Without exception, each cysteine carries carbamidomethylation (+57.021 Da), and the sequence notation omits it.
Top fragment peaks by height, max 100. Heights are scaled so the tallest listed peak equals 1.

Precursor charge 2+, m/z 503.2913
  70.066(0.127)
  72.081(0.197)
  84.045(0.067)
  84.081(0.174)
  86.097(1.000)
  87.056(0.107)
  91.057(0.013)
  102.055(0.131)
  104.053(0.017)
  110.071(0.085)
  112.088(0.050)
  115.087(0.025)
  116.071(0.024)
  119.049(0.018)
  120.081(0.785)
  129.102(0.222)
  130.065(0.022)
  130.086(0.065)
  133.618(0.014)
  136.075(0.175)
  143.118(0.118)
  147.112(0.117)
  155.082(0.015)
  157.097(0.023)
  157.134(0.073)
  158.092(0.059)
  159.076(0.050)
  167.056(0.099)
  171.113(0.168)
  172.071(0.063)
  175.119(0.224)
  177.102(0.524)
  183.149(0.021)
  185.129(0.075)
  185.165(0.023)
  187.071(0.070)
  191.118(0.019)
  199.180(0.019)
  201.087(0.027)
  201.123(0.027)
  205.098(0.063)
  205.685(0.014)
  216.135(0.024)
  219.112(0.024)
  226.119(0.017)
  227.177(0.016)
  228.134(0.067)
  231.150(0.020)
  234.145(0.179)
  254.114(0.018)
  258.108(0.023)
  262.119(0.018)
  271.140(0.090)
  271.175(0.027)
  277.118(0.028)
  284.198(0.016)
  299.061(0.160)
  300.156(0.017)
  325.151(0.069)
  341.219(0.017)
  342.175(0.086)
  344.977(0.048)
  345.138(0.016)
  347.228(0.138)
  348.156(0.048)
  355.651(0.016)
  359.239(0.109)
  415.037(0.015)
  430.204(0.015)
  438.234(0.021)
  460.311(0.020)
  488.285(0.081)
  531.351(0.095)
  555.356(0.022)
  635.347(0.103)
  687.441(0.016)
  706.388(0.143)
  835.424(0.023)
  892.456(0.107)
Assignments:
72.081	V immonium
84.081	K-NH3 immonium
86.097	L/I immonium
87.056	N immonium
120.081	F immonium
129.102	y1-H2O
130.086	y1-NH3
147.112	y1
157.097	int(GV)
157.134	int(AI-CO)
172.071	int(NG)
177.102	a2
185.129	int(AI)
199.180	int(IL-CO)
201.123	int(LS)
205.098	b2
216.135	y2-H2O
227.177	int(IL)
228.134	int(GVA)
234.145	y2
262.119	int(FN)
271.140	int(NGV)
284.198	int(VAI)
341.219	int(GVAI)
342.175	int(NGVA)
347.228	y3
460.311	y4
531.351	y5
687.441	y7
Call: GFNGVAILSK, probability 0.70; or GFNGVALLSK, probability 0.30
Mass alone cannot separate the I and L versions.
Measured neutral mass: 1004.568 Da
Likely interfering peptide: LGEAFEALR [z=2] - b2 171.113, y1 175.119, b3 300.156, y3 359.239, y4 488.285, y5 635.347, y6 706.388, y8 892.456

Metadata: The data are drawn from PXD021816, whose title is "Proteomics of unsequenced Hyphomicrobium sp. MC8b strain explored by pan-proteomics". The sample is from Hyphomicrobium sp. MC8b. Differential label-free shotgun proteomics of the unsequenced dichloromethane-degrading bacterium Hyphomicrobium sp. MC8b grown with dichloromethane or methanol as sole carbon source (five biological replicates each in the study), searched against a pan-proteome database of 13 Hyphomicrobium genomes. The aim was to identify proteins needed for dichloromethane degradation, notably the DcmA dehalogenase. Recorded for this sample: strain: MC8b; material: cells; medium: mineral minimal medium; time: exponential phase; genome: PRJEB40967. The proteins were cleaved with trypsin. The mass spectrometer was Q Exactive HF.